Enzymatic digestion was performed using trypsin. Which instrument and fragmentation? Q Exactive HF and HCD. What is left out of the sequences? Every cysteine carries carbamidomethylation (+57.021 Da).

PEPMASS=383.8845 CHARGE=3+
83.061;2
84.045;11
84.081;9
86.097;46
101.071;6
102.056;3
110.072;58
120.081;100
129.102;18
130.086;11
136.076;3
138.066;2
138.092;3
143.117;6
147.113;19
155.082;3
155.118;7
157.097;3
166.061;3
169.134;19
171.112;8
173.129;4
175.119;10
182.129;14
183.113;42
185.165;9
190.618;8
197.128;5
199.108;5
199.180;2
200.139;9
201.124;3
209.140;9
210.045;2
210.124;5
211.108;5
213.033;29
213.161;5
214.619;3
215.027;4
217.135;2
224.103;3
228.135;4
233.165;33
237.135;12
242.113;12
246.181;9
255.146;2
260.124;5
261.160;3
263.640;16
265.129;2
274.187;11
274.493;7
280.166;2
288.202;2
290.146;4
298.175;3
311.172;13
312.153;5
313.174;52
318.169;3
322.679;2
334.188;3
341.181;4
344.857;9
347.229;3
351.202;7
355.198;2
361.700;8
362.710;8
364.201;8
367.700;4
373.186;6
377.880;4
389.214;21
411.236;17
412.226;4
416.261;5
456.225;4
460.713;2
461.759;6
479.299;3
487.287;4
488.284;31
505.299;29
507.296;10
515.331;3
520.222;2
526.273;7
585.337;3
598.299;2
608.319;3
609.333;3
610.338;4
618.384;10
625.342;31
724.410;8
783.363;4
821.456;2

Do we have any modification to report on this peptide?
No, there is none to report.

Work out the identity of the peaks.
* 84.045 = imm(Q-NH3)
* 101.071 = a(1)
* 110.072 = imm(H)
* 200.139 = a(2)
* 210.124 = b(2)-H2O
* 211.108 = b(2)-NH3
* 228.135 = b(2)
* 274.187 = y(2)
* 274.493 = y(7)+++
* 280.166 = int. VTP-H2O
* 298.175 = int. VTP
* 311.172 = b(3)-H2O
* 312.153 = b(3)-NH3
* 313.174 = y(5)++
* 322.679 = b(6)-H2O++
* 334.188 = int. PVH
* 362.710 = y(6)++
* 377.880 = precursor-H2O+++
* 389.214 = y(3)
* 411.236 = y(7)++
* 461.759 = y(8)++
* 488.284 = y(4)
* 507.296 = b(5)-H2O
* 608.319 = y(5)-NH3
* 625.342 = y(5)
* 724.410 = y(6)
* 821.456 = y(7)

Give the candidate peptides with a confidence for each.
QVTPVHVDRV [confident, 99%]